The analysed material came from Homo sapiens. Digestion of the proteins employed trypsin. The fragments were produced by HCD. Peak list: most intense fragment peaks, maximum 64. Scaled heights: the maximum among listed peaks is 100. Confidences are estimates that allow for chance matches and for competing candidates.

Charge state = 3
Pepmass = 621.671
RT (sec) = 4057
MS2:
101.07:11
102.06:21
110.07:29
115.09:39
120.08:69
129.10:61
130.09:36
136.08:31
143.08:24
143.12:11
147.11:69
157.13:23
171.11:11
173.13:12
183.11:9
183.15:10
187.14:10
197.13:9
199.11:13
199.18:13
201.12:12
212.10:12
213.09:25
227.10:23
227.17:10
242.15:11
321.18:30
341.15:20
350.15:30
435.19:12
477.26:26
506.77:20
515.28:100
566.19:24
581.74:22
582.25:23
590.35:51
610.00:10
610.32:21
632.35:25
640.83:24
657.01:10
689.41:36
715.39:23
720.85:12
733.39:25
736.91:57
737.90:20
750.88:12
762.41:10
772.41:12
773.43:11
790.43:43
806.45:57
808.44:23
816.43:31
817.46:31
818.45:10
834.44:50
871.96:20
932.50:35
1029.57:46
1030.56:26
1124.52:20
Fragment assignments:
101.07 imm Q
120.08 imm F
129.10 y1-H2O
130.09 y1-NH3
143.12 LG-CO internal
147.11 y1
157.13 a2
171.11 LG internal
199.11 TP internal
213.09 PN[Deamidated] internal
321.18 y3
341.15 PN[Deamidated]Q internal
477.26 y5
506.77 y10-NH3++
515.28 y10++
590.35 y6
632.35 b6
689.41 y7
715.39 b7-H2O
733.39 b7
806.45 a8
816.43 b8-H2O
817.46 y8
834.44 b8
932.50 y9
1029.57 y10
What it could be:
* IARSGFTTPN[Deamidated]QVLGVSSK [60%]
* IARSGFTTPNQ[Deamidated]VLGVSSK [40%]
The doubt is over which residue is modified.
Source protein: Microsomal triglyceride transfer protein large subunit (MTTP, P55157); Position in protein: 196-213; Measured neutral mass: 1861.991 Da